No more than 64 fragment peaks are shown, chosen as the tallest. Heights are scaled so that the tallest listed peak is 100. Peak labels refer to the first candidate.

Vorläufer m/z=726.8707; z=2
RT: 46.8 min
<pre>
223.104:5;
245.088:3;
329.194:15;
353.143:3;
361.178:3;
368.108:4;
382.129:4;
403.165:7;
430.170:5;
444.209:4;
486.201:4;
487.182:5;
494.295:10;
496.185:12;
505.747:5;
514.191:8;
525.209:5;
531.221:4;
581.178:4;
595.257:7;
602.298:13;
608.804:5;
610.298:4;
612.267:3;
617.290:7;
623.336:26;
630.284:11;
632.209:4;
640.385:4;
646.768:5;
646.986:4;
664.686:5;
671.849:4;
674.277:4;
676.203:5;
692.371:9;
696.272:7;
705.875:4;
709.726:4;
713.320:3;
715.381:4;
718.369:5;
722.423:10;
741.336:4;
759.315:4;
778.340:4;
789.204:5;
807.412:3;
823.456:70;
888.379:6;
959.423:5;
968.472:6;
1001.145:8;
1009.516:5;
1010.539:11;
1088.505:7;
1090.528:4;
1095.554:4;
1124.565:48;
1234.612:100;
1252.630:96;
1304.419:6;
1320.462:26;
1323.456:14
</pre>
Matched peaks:
m/z 494.295: y4+
m/z 623.336: y5+ +E
m/z 823.456: y7+ +TV
m/z 1009.516: y8+ +W
m/z 1124.565: y9+ +D
m/z 1252.630: y10+ +Q
m/z 444.209: b4+
m/z 630.284: b5+ +W
m/z 1234.612: y10-H2O+
m/z 612.267: b5-H2O+
m/z 713.320: b6-H2O+
m/z 1088.505: b9-H2O+
m/z 718.369: precursor-NH3++
m/z 430.170: internal QDW
m/z 531.221: internal QDWT
Rank 1: TVQDWTVEFLSK
Probability correct: 99%
Alternatives: none
Mods: none
Formula: C67H101N15O21
Calculated monoisotopic mass: 1451.7296 Da
Error: -1.9 ppm
Matched intensity: 57%
Cleavages seen: 6 of 11
Species: Flavobacterium johnsoniae
Residues whose order the peaks leave open: T1-V2, T6-V7, F9-K12

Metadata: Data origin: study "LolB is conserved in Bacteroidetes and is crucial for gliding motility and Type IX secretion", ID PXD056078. Organism(s): Flavobacterium johnsoniae. Cleavage enzyme: trypsin. Instrument | timsTOF Pro.